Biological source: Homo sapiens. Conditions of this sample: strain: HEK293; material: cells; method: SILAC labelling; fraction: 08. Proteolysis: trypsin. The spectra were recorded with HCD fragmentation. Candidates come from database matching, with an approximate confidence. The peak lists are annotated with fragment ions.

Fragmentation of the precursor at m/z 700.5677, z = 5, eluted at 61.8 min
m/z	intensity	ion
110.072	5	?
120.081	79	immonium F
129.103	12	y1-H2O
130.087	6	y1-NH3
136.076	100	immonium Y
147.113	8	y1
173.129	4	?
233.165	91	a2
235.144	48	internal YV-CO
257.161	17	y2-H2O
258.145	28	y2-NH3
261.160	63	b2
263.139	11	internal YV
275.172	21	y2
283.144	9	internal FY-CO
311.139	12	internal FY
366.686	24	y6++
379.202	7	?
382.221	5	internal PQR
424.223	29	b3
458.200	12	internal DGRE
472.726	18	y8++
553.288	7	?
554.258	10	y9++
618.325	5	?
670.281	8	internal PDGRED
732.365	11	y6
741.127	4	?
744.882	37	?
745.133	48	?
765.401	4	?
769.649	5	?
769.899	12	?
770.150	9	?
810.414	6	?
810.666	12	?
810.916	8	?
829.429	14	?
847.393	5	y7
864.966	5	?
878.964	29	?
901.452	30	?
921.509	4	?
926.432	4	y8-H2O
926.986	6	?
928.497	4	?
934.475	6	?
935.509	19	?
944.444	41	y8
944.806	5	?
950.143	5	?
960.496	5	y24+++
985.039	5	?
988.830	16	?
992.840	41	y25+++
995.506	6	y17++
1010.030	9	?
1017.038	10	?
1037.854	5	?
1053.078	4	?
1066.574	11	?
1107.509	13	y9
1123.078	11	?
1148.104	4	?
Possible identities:
1. LFYVPQRPYMTLGTLRDQVIYPDGREDQK: 0.90
Calculated mass: 3497.7766 Da
Precursor error: +7.3 ppm
Intensity explained: 66%
Cleavages seen: 11 of 28
Protein match: ATP-binding cassette sub-family D member 3 (ABCD3, P28288)
Location: 505-533
Protein's organism: Homo sapiens
Measured neutral mass: 3497.802 Da
Order not shown by the fragments: L1-F2, Q6-L12, G13-I20, G24-D27